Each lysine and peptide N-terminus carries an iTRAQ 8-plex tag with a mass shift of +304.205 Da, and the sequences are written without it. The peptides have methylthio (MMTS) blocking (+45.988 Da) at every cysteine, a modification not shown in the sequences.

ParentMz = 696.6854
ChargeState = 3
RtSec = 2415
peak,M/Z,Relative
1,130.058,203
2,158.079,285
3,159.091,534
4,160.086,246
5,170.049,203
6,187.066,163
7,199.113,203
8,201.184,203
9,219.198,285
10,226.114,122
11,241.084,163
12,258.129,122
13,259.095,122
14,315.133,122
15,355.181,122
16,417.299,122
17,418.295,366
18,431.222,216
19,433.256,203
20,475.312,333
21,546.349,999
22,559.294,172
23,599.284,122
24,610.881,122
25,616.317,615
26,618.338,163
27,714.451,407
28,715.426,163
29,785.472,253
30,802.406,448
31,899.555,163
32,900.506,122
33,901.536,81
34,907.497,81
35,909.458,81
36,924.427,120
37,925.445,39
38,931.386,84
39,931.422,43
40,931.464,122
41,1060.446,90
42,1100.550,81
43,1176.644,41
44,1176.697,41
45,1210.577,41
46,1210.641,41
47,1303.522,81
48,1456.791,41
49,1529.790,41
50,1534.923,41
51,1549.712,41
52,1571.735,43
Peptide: LGAPAAGGEEEWGQQQR
Probability correct: 99%
PTMs: only the fixed ones
Intensity explained: 46%
Cleavages seen: 9 of 16
Source protein: Protein HEXIM1 (HEXIM1, O94992)
Protein positions: 130-146
Organism: Homo sapiens
Measured neutral mass: 2087.034 Da
Fragment ions:
- 559.294: y4
- 616.317: y5
- 802.406: y6
- 931.422: y7
- 418.295: b1
- 475.312: b2
- 546.349: b3
- 714.451: b5
- 785.472: b6
- 599.284: y5-NH3
- 159.091: imm W

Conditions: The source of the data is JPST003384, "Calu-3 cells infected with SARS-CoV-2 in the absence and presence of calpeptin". The sample was taken from Homo sapiens. Sample conditions: strain: Calu-3; material: cells. Enzyme: trypsin. Recorded on TripleTOF 5600.